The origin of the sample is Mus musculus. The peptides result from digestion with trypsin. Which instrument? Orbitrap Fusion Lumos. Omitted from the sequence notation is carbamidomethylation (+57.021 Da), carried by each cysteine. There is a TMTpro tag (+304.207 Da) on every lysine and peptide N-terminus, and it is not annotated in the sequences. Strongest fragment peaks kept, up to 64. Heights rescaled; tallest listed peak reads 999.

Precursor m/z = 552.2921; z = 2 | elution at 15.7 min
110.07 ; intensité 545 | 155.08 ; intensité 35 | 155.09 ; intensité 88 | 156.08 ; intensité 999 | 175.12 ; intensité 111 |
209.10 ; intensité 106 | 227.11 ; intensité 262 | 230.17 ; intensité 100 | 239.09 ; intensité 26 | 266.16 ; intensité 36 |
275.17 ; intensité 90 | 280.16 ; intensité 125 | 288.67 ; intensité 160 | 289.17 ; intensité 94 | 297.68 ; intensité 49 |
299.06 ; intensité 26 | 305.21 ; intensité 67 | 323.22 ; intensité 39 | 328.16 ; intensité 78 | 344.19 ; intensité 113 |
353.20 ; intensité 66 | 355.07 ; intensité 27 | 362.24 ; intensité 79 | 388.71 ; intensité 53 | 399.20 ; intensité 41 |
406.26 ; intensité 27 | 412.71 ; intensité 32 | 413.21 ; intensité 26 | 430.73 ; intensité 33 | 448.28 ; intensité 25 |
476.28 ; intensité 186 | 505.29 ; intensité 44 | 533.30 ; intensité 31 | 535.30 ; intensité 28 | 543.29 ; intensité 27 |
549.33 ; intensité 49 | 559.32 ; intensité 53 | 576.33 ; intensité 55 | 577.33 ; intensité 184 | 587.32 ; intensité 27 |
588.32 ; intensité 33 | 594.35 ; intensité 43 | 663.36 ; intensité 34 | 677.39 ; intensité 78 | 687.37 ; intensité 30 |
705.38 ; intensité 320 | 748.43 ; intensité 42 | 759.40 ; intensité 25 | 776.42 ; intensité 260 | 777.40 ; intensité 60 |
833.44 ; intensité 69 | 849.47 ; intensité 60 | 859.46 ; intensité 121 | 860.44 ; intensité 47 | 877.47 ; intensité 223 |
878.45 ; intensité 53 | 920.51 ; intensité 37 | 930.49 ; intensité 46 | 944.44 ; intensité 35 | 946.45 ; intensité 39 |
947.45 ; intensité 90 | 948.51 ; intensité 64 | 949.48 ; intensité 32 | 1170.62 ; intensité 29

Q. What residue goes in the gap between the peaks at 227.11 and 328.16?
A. Observed 101.05, residue mass 101.05, matched to threonine (T).

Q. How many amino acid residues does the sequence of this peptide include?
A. The peptide is 8 residues long.

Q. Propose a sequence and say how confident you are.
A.
#1 GNTQATAH - near certain

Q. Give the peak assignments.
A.
110.07 → immonium H
156.08 → y1
209.10 → y2-H2O
227.11 → y2
305.21 → tag ion
328.16 → y3
362.24 → b1
399.20 → y4
448.28 → a2
476.28 → b2
543.29 → parent-H2O++
549.33 → a3
559.32 → b3-H2O
577.33 → b3
677.39 → a4
687.37 → b4-H2O
705.38 → b4
748.43 → a5
759.40 → b5-NH3
776.42 → b5
849.47 → a6
859.46 → b6-H2O
860.44 → b6-NH3
877.47 → b6
920.51 → a7
930.49 → b7-H2O
948.51 → b7

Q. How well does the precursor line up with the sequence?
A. Calc. m/z 552.2919, error +0.4 ppm.

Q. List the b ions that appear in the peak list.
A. b1, b2, b3, b4, b5, b6 and b7.